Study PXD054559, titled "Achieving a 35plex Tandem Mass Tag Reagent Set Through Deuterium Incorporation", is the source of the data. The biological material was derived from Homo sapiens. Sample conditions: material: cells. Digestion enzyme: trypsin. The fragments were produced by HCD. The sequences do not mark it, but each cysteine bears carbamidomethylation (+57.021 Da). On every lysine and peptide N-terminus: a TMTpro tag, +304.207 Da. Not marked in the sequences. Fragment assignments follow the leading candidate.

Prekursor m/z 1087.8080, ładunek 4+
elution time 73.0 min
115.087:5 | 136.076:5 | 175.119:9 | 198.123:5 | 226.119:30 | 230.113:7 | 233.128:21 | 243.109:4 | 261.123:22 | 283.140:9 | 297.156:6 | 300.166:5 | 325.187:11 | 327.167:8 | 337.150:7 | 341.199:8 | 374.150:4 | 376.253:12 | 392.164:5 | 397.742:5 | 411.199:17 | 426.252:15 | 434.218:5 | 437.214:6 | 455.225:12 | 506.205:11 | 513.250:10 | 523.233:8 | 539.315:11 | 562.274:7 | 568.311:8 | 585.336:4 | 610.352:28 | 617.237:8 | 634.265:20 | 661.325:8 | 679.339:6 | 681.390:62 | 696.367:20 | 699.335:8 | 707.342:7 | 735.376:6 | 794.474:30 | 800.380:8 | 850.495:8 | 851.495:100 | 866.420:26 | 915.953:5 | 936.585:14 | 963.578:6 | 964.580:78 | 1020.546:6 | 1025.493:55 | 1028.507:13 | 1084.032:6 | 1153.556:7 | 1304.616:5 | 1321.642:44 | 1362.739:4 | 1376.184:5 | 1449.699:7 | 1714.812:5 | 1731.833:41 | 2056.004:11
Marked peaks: 175.12: y1 +R, 434.22: y3 +QM, 562.27: y4 +Q, 699.34: y5 +H, 800.38: y6 +T, 1025.49: y8 +PQ, 513.25: y8(2+), 1153.56: y9 +Q, 1321.64: y11 +PA, 661.33: y11(2+), 1449.70: y12 +Q, 1731.83: y15 +PGQ, 866.42: y15(2+), 915.95: y16(2+) +V, 2056.00: y18 +PQ, 1028.51: y18(2+), 1376.18: y24(2+), 376.25: b1 +A, 539.32: b2 +Y, 610.35: b3 +A, 681.39: b4 +A, 794.47: b5 +L, 851.50: b6 +G, 964.58: b7 +L, 1304.62: y11-NH3, 1714.81: y15-NH3, 1084.03: y19-NH3(2+), 936.59: a7, 198.12: internal QP-CO, 226.12: internal QP, 230.11: internal QT, 233.13: internal PY-CO, 243.11: internal NQ, 261.12: internal PY, 283.14: internal PGQ, 297.16: internal QPA, 325.19: internal PQV, 327.17: internal PQT, 374.15: internal MNQ, 392.16: internal PYM, 411.20: internal PGQQ, 455.23: internal QPQT, 506.21: internal PYMN, 568.31: internal PQTQL, 634.27: internal PYMNQ, 696.37: internal PQTQLQ, 136.08: Y immonium
What it could be:
- AYAALGLPYMNQPQTQLQPQVPGQQPAQPQTHQQMR, probability 99%
Modified residues: only the fixed ones
Backbone bonds with an ion: 20 of 35
Taxon: Homo sapiens
Neutral mass: 4347.203 Da